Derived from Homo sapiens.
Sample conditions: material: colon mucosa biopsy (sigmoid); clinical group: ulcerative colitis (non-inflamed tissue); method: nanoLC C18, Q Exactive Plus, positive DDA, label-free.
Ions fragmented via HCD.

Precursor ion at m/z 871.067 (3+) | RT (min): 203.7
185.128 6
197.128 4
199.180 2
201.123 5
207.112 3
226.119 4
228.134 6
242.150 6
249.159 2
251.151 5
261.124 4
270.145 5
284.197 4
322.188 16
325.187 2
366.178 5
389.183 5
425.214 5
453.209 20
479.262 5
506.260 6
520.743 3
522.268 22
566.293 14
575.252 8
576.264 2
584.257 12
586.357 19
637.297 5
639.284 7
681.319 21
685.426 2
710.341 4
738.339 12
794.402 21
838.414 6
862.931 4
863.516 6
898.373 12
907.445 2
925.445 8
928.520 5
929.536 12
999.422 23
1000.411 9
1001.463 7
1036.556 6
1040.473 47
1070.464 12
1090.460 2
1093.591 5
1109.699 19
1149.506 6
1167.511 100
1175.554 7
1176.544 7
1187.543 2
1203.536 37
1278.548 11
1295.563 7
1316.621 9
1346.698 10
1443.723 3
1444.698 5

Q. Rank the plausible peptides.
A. SDIHIDIMDYIQPATC[Carbamidomethyl]TDAEFR, 99%

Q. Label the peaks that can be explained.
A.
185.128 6 unknown
197.128 4 unknown
199.180 2 unknown
201.123 5 unknown
207.112 3 unknown
226.119 4 y3(2+)
228.134 6 unknown
242.150 6 int(IQ)
249.159 2 unknown
251.151 5 int(IH)
261.124 4 unknown
270.145 5 int(PAT)
284.197 4 unknown
322.188 16 y2
325.187 2 unknown
366.178 5 int(DIH)
389.183 5 unknown
425.214 5 a4
453.209 20 b4
479.262 5 int(DIHI)
506.260 6 unknown
520.743 3 b9(2+)
522.268 22 y4
566.293 14 b5
575.252 8 y10-H2O(2+)
576.264 2 unknown
584.257 12 y10(2+)
586.357 19 unknown
637.297 5 y5
639.284 7 y11-H2O(2+)
681.319 21 b6
685.426 2 unknown
710.341 4 unknown
738.339 12 y6
794.402 21 b7
838.414 6 unknown
862.931 4 unknown
863.516 6 unknown
898.373 12 y7
907.445 2 unknown
925.445 8 b8
928.520 5 unknown
929.536 12 unknown
999.422 23 y8
1000.411 9 unknown
1001.463 7 unknown
1036.556 6 unknown
1040.473 47 b9
1070.464 12 y9
1090.460 2 unknown
1093.591 5 unknown
1109.699 19 unknown
1149.506 6 y10-H2O
1167.511 100 y10
1175.554 7 unknown
1176.544 7 unknown
1187.543 2 unknown
1203.536 37 b10
1278.548 11 y11-NH3
1295.563 7 y11
1316.621 9 b11
1346.698 10 unknown
1443.723 3 unknown
1444.698 5 unknown